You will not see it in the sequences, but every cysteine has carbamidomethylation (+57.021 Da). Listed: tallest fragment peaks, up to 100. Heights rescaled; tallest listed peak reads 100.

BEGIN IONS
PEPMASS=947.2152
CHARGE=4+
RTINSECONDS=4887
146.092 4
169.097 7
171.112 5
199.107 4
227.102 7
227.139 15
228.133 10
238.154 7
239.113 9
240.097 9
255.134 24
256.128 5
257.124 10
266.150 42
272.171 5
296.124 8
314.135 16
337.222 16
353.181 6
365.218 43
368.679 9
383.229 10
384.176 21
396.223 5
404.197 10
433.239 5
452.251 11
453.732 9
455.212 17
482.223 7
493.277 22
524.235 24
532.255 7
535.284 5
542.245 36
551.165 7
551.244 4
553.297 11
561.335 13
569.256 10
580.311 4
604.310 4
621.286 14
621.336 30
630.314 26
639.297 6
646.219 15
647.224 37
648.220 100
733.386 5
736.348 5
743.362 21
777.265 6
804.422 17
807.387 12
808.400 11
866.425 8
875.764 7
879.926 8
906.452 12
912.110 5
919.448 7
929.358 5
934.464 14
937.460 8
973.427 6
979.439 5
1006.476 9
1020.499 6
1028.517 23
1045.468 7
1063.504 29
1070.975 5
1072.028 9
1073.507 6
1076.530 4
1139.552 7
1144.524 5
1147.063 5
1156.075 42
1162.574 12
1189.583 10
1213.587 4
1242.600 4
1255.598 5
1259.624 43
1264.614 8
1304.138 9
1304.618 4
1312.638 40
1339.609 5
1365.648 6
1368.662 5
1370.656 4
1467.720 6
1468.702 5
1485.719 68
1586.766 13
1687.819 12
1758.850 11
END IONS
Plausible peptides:
  (+26)-VEEASPPAVQQPTDPASPTVATTPEPVGSDAGDKNATK | 85%
  anything else | 15%
Theoretical neutral mass: 3784.8279 Da
Mass error: +1.0 ppm
Bonds covered: 26 of 37
Protein match: DNA (cytosine-5)-methyltransferase 3A (DNMT3A, Q9Y6K1)
Residues: 239-276
Fragment ions: 169.097 internal PA, 171.112 internal AV, 199.107 internal PT, 227.102 internal PE, 227.139 a2, 228.133 internal VQ, 255.134 b2, 256.128 internal ASP, 257.124 internal QQ, 266.150 internal PPA, 296.124 internal PTD-H2O, 314.135 internal PTD, 353.181 internal ASPP, 365.218 internal PPAV, 384.176 b3, 396.223 internal PAVQ, 433.239 y4, 455.212 b4, 482.223 internal PTDPA, 493.277 internal PPAVQ, 524.235 b5-H2O, 532.255 y11^2, 542.245 b5, 553.297 internal PASPTV, 561.335 y5, 569.256 internal PTDPAS, 621.286 b6-H2O, 621.336 internal PPAVQQ, 630.314 y13^2, 639.297 b6, 733.386 y7, 736.348 b7, 743.362 y15^2, 804.422 y8, 807.387 b8, 879.926 y18^2, 906.452 b9, 919.448 y9, 1006.476 y10, 1028.517 y21^2, 1063.504 y11, 1072.028 y22^2, 1147.063 y24-H2O^2, 1156.075 y24^2, 1162.574 b11, 1213.587 y25^2, 1242.600 b12-NH3, 1255.598 y26-NH3^2, 1259.624 b12, 1312.638 y27^2, 1370.656 y14-H2O, 1468.702 y15-NH3, 1485.719 y15, 1586.766 y16, 1687.819 y17, 1758.850 y18

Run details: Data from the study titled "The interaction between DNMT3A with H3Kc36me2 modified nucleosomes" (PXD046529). The biological material was derived from Homo sapiens. The proteins underwent trypsin digestion. For these measurements the instrument was Orbitrap Fusion Lumos.